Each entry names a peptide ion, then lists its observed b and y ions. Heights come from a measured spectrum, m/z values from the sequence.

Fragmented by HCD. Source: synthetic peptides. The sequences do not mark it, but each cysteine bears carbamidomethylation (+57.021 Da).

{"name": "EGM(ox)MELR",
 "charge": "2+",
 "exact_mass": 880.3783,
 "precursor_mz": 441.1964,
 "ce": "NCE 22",
 "mass_to_charge": [175.1190, 187.0713, 288.2030, 334.1067, 348.1644, 376.6751, 417.2456, 465.1472, 548.2861, 594.1898, 695.3215, 752.3430],
 "int": [49, 5, 75, 3, 50, 14, 100, 2, 45, 2, 10, 7],
 "ann": ["y1", "b2", "y2", "b3", "y5(2+)", "y6(2+)", "y3", "b4", "y4", "b5", "y5", "y6"]}

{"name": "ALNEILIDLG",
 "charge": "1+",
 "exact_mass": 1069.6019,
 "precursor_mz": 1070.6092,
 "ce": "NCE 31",
 "mass_to_charge": [185.1284, 299.1714, 428.2140, 541.2980, 654.3821, 767.4662, 882.4931],
 "int": [6, 23, 100, 83, 42, 8, 10],
 "ann": ["b2", "b3", "b4", "b5", "b6", "b7", "b8"]}

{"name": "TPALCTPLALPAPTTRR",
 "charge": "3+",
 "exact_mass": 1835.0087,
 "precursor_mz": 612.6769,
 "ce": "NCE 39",
 "mass_to_charge": [175.1190, 199.1077, 270.1448, 315.6877, 351.2063, 383.2289, 399.7327, 456.2747, 491.7932, 533.3154, 543.2595, 548.3353, 596.8617, 630.3682, 644.3073, 647.3855, 701.4053, 727.4008, 783.9429, 798.4581, 819.4614, 854.4440, 911.5421, 925.4811, 982.5792, 1192.7161],
 "int": [81, 71, 74, 25, 8, 25, 42, 19, 9, 5, 17, 11, 100, 18, 6, 31, 12, 72, 49, 72, 56, 6, 13, 7, 11, 12],
 "ann": ["y1", "b2", "b3", "y5(2+)", "y6(2+)", "b4", "y7(2+)", "y8(2+)", "y9(2+)", "y4", "b5", "y10(2+)", "y11(2+)", "y5", "b6", "y12(2+)", "y6", "y13(2+)", "y14(2+)", "y7", "y15(2+)", "b8", "y8", "b9", "y9", "y11"]}

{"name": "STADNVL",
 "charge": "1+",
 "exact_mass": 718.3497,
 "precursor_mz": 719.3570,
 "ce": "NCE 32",
 "mass_to_charge": [189.0870, 231.1703, 375.1510, 489.1940, 588.2624],
 "int": [58, 12, 54, 73, 100],
 "ann": ["b2", "y2", "b4", "b5", "b6"]}

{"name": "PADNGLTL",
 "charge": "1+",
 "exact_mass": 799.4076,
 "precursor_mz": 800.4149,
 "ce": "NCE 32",
 "mass_to_charge": [169.0972, 233.1496, 284.1241, 398.1670, 455.1885, 568.2725, 669.3203],
 "int": [25, 15, 100, 62, 79, 59, 28],
 "ann": ["b2", "y2", "b3", "b4", "b5", "b6", "b7"]}

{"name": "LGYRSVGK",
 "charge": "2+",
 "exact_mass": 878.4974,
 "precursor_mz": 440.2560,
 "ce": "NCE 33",
 "mass_to_charge": [147.1128, 171.1128, 204.1343, 303.2027, 355.2032, 383.7140, 390.2347, 490.2773, 546.3358, 577.3093, 676.3777, 709.3992, 733.3992, 766.4206],
 "int": [23, 6, 28, 2, 4, 21, 4, 8, 7, 15, 16, 20, 30, 100],
 "ann": ["y1", "b2", "y2", "y3", "y6(2+)", "y7(2+)", "y4", "b4", "y5", "b5", "b6", "y6", "b7", "y7"]}

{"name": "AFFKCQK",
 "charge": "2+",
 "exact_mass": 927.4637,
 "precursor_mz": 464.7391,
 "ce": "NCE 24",
 "mass_to_charge": [147.1128, 219.1128, 275.1714, 355.6863, 366.1812, 429.2206, 435.2020, 563.2970, 654.3068, 710.3654, 782.3654, 857.4338],
 "int": [10, 45, 3, 64, 4, 60, 23, 34, 3, 100, 6, 4],
 "ann": ["y1", "b2", "y2", "y5(2+)", "b3", "y6(2+)", "y3", "y4", "b5", "y5", "b6", "y6"]}